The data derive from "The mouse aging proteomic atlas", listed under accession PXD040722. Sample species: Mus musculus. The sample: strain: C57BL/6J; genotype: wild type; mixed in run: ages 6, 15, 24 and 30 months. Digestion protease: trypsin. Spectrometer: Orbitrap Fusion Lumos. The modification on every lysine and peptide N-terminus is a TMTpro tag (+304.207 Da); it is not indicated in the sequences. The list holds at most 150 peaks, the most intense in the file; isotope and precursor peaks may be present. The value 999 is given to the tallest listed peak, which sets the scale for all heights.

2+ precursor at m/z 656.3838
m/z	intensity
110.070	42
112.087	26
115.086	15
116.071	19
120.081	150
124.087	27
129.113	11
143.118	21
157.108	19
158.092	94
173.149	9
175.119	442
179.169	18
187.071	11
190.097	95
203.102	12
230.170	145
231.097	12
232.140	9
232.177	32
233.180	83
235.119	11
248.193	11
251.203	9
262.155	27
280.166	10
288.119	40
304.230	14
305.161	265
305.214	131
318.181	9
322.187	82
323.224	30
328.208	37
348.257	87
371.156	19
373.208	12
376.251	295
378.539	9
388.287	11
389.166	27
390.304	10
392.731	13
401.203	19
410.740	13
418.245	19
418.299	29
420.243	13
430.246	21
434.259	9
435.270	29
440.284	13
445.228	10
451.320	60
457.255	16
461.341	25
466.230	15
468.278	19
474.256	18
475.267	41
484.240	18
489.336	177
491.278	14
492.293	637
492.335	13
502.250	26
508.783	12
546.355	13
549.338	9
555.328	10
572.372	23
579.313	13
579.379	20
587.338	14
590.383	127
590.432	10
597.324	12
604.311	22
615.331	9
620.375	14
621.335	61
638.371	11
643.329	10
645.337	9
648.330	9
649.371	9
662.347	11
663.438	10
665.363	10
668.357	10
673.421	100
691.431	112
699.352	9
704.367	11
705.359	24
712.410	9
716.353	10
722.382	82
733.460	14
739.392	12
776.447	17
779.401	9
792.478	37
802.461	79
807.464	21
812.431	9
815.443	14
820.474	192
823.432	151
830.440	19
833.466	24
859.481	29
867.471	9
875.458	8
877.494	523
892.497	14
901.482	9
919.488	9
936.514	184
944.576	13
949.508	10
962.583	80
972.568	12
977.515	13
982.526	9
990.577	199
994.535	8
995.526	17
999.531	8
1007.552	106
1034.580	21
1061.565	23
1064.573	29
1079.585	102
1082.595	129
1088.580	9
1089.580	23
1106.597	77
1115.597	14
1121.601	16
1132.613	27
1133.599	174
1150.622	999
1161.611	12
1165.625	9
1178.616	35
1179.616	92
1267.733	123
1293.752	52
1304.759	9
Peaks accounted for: 175.119: y1, 322.187: y2, 435.270: y3, 492.293: y4, 621.335: y5, 722.382: y6, 823.432: y7, 936.514: y8, 376.251: b1, 489.336: b2, 590.383: b3, 691.431: b4, 820.474: b5, 877.494: b6, 990.577: b7, 157.108: y1-H2O, 158.092: y1-NH3, 305.161: y2-NH3, 418.245: y3-NH3, 475.267: y4-NH3, 604.311: y5-NH3, 704.367: y6-H2O, 705.359: y6-NH3, 919.488: y8-NH3, 572.372: b3-H2O, 673.421: b4-H2O, 802.461: b5-H2O, 859.481: b6-H2O, 972.568: b7-H2O, 348.257: a1, 461.341: a2, 663.438: a4, 792.478: a5, 962.583: a7, 187.071: internal EG, 203.102: internal TT, 231.097: internal TE, 288.119: internal TEG, 318.181: internal GIF, 389.166: internal TTEG, 401.203: internal TEGI, 445.228: internal LTTE, 112.087: Imm-R-NH3, 120.081: Imm-F, 129.113: Imm-R, 305.214: tag ion
Peptide matches:
* ALTTEGIFR [very strong, 99%]
Calculated mass: 1310.7519 Da
Precursor error: +0.9 ppm
Share of listed intensity explained: 57%
Cleavages seen: 8 of 8
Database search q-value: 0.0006
Protein: Rho GTPase-activating protein 1 (Arhgap1, Q5FWK3)
Peptide ends: one end was not made by the enzyme